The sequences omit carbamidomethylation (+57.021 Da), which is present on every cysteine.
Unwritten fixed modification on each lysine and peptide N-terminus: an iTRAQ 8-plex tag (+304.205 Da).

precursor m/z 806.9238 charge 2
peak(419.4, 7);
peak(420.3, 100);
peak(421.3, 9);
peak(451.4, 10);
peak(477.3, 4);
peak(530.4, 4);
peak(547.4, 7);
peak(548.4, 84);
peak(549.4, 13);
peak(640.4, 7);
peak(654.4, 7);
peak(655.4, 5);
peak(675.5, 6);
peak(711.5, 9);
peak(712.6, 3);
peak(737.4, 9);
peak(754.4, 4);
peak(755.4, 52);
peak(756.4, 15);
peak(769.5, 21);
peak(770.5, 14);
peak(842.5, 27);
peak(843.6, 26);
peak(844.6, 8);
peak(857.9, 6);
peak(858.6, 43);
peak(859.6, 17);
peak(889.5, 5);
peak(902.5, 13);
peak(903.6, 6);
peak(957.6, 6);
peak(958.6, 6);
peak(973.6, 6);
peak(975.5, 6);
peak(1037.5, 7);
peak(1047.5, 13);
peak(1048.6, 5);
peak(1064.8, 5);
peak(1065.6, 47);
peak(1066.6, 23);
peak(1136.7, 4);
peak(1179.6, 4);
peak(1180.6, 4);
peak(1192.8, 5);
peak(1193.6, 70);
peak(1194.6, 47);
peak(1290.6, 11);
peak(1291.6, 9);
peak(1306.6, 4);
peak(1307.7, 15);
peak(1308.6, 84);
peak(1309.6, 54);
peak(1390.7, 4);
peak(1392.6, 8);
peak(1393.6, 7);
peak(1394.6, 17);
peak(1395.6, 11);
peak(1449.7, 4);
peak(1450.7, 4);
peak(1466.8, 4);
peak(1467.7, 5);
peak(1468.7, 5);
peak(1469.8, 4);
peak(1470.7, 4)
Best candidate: N[Deamidated]GYDFYPK [98%]
Modifications: deamidation on N1; Mass error: -4.0 ppm; Bond coverage: 7 of 7; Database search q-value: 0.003; Neutral mass: 1611.833 Da; Stretches of unproven order: none
Fragment matches: b1 at 420.3; y2 at 548.4; y7 at 1193.6; b4 at 755.4; b6 at 1065.6; y7 M+1 at 1194.6; y4 at 858.6; b6 M+1 at 1066.6; y4 M+1 at 859.6; b4 M+1 at 756.4; b6-H2O at 1047.5; y2 M+1 at 549.4; b5 at 902.5; y1 at 451.4; b4-H2O at 737.4; y3 at 711.5; b1 M+1 at 421.3; a6 at 1037.5; b3 at 640.4; y5 at 973.6; b5 M+1 at 903.6; b2 at 477.3; y2-H2O at 530.4; y6 at 1136.7; y3 M+1 at 712.6

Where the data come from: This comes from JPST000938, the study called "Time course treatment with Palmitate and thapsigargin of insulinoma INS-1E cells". Sample: Rattus rattus. Sample details: material: INS-1E insulinoma cells; strain: INS-1E. Digestion protease: trypsin. The measurements used LTQ Orbitrap Velos as the mass spectrometer and CID for fragmentation. Fragment m/z values are accurate only to about 0.5.